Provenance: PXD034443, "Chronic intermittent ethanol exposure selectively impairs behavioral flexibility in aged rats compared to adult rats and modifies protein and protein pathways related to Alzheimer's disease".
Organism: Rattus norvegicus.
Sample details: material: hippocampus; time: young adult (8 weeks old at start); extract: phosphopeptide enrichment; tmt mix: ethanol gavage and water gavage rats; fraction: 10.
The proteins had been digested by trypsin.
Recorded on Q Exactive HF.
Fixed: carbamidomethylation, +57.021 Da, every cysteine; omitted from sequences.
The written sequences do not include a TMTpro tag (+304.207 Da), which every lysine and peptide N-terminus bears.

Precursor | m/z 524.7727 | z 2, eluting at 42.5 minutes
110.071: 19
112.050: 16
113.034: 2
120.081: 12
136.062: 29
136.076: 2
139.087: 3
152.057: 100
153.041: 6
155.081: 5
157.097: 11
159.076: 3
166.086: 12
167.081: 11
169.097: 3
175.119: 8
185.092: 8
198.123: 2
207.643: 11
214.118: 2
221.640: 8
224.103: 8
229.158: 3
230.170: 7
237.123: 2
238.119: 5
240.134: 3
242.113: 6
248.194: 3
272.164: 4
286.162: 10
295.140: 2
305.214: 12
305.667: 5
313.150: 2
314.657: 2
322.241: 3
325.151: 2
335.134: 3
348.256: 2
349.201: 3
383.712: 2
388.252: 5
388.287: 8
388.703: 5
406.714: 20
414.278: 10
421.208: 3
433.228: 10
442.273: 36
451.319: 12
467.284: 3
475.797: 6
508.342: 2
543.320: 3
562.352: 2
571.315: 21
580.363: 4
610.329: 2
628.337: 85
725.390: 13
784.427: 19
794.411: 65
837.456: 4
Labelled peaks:
y(1) +F	166.086
y(2) +A	237.123
y(4) +PS	421.208
b(1) +H	442.273
b(2) +E	571.315
b(3) +G	628.337
b(4) +P	725.390
b(5)++ +S	406.714
b(3)-H2O	610.329
b(5)-H2O	794.411
b(6)-H2O++	433.228
a(1)	414.278
a(2)	543.320
internal GP	155.081
internal PS-CO	157.097
internal SA	159.076
internal PS-H2O	167.081
internal PS	185.092
internal GPS-H2O	224.103
internal GPS	242.113
internal GPSA	313.150
imm. H	110.071
imm. F	120.081
tag ion	305.214
Proposed peptides: {"HEGPSAF": "confident"}
Mods: only the fixed ones
Calculated monoisotopic mass: 1047.5310 Da
Precursor mass error: -0.1 ppm
Protein: Mitochondrial glutamate carrier 1 (Slc25a22, A0A0G2K5L2)
Protein positions: 278-284
Species: Rattus norvegicus
Neutral mass: 1047.531 Da
Cleavage: one end was not made by the enzyme